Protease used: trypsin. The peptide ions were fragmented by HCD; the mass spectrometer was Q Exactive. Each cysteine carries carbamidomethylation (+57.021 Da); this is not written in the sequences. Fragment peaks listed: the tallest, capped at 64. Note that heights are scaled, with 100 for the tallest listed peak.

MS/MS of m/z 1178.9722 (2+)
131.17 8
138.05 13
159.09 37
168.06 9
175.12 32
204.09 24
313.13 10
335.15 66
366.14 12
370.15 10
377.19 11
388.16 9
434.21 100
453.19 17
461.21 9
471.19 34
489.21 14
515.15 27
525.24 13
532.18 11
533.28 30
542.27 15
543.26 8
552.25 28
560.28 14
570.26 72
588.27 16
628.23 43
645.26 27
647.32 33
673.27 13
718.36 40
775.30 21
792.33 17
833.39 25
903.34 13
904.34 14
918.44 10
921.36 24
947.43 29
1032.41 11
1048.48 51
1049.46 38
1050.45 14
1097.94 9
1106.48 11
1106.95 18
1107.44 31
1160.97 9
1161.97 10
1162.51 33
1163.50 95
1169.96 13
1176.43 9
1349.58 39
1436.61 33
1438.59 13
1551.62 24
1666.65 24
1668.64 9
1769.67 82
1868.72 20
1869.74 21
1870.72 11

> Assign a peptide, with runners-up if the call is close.
1. SWGTVCDDSWDTNDANVVCR [98%]

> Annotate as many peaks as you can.
159.09 -> imm(W), 175.12 -> y1, 313.13 -> b3-H2O, 335.15 -> y2, 434.21 -> y3, 533.28 -> y4, 647.32 -> y5, 673.27 -> b6-H2O, 718.36 -> y6, 833.39 -> y7, 947.43 -> y8, 1048.48 -> y9, 1163.50 -> y10, 1169.96 -> precursor-H2O++, 1176.43 -> b10-H2O, 1349.58 -> y11, 1436.61 -> y12, 1551.62 -> y13, 1666.65 -> y14

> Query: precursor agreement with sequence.
We calculate m/z 1178.9815, so the error is -7.9 ppm.

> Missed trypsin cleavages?
The peptide contains none.

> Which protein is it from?
Scavenger receptor cysteine-rich domain-containing protein DMBT1 (DMBT1, Q9UGM3), residues 122 to 141.